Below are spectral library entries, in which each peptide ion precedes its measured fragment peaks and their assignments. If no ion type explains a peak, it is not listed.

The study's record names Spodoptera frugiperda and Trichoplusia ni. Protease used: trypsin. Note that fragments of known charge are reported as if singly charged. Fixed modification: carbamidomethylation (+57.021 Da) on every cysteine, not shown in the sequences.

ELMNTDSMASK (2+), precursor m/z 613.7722
129.10[155] [y1-H2O]; 215.14[999] [a2];
225.12[153] [b2-H2O]; 243.13[308] [b2];
523.26[196] [y5]; 638.28[182] [y6];
739.33[245] [y7]; 853.37[872] [y8];
984.42[626] [y9]
Confidence in the match: 0.99

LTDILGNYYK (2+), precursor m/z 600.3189
129.10[35] [y1-H2O]; 130.09[15] [y1-NH3];
136.08[67] [immonium Y]; 147.11[75] [y1];
172.07[26] [int. GN]; 187.14[342] [a2];
197.13[93] [b2-H2O]; 199.18[16] [int. IL-CO];
201.12[123] [int. DI-CO]; 215.14[205] [b2];
217.08[48] [int. TD]; 227.18[39] [int. IL];
229.12[42] [int. DI]; 278.12[10] [int. NY];
285.16[53] [int. LGN]; 310.18[165] [y2];
312.16[260] [b3-H2O]; 330.17[419] [b3];
335.14[103] [int. GNY]; 342.20[12] [int. DIL];
415.26[155] [a4]; 443.25[115] [b4];
448.22[39] [int. LGNY]; 473.24[123] [y3];
498.20[16] [int. GNYY]; 587.28[64] [y4];
627.28[14] [y5-NH3]; 644.30[714] [y5];
740.37[28] [y6-NH3]; 757.39[782] [y6];
870.47[317] [y7]; 968.48[41] [y8-NH3];
985.50[999] [y8]; 1068.54[33] [y9-H2O];
1069.53[31] [y9-NH3]; 1086.55[545] [y9]
Confidence in the match: 0.99